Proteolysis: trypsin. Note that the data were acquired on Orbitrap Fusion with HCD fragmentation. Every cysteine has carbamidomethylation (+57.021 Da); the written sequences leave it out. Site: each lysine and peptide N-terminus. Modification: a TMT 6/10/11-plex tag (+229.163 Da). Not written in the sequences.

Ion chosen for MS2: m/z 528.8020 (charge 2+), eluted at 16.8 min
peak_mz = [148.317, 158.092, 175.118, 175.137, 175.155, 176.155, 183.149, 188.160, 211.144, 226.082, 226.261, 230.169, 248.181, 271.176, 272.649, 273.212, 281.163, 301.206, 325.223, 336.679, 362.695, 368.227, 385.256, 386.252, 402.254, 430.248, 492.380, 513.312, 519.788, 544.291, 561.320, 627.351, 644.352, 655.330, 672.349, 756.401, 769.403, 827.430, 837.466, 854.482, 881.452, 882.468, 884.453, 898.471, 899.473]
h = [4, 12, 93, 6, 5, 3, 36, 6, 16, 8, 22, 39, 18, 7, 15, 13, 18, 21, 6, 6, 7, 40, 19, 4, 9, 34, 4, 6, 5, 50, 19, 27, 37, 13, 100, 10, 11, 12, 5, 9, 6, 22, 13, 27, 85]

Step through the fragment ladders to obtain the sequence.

The 2+ precursor ion, m/z 528.8020, has neutral mass 1055.589 Da.

y series (read from the C-terminus; start 19.018, water plus a proton):
y1 175.118: +156.100 = R
y3 385.256: +210.138 = a gap that could be L/I + P
y4 513.312: +128.056 = Q
y5 627.351: +114.039 = N
y6 756.401: +129.050 = E
How far from the last y ion to MH+? 300.20 = A with the terminal +229.16

From a start of one proton (1.007), the b ions read from the N-terminal end:
b1 301.206: +300.199 = A with the terminal +229.16
b2 430.248: +129.042 = E
b3 544.291: +114.043 = N
b4 672.349: +128.058 = Q
b5 769.403: +97.054 = P
Final b -> MH+ less water: 269.18 = a gap that could be L/I + R

Joining the ladders at b 769.403 and y 175.118: 113.08 = L/I

Answer: the peptide is AENQPIR, with calculated mass 1055.593 Da. Caveat: nothing in these steps tells L from I.

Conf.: confident
Assigned peaks: 158.092 y1-17, 175.118 y1, 183.149 internal PI-28, 211.144 internal PI, 230.169 tag ion, 271.176 y2-17, 273.212 a1, 301.206 b1, 368.227 y3-17, 385.256 y3, 402.254 a2, 430.248 b2, 513.312 y4, 544.291 b3, 627.351 y5, 644.352 a4, 672.349 b4, 756.401 y6, 769.403 b5